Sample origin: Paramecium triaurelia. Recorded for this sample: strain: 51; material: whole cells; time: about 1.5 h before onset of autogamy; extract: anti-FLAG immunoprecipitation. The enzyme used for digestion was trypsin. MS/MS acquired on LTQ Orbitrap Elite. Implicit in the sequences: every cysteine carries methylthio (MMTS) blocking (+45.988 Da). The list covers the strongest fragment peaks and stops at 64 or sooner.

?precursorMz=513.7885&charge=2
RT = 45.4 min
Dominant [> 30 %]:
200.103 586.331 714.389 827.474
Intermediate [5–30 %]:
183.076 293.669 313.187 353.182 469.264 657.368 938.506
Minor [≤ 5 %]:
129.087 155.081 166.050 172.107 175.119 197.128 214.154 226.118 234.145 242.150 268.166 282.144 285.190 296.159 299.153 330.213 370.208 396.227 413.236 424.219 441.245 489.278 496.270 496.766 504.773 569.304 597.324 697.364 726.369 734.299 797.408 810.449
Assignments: 175.119 (y1 +R); 489.278 (y4 +SNL); 586.331 (y5 +P); 293.669 (y5++); 657.368 (y6 +A); 714.389 (y7 +G); 827.474 (y8 +L); 200.103 (b2 +AQ); 313.187 (b3 +L); 370.208 (b4 +G); 441.245 (b5 +A); 569.304 (y5-NH3); 697.364 (y7-NH3); 810.449 (y8-NH3); 938.506 (y9-NH3); 469.264 (y9-H2O++); 183.076 (b2-NH3); 296.159 (b3-NH3); 353.182 (b4-NH3); 424.219 (b5-NH3); 172.107 (a2); 285.190 (a3); 214.154 (internal-QL-CO); 226.118 (internal-GAP); 242.150 (internal-QL)
Ranking:
* AQLGAPSNLR (50%)
* AQLGAPSNIR (50%)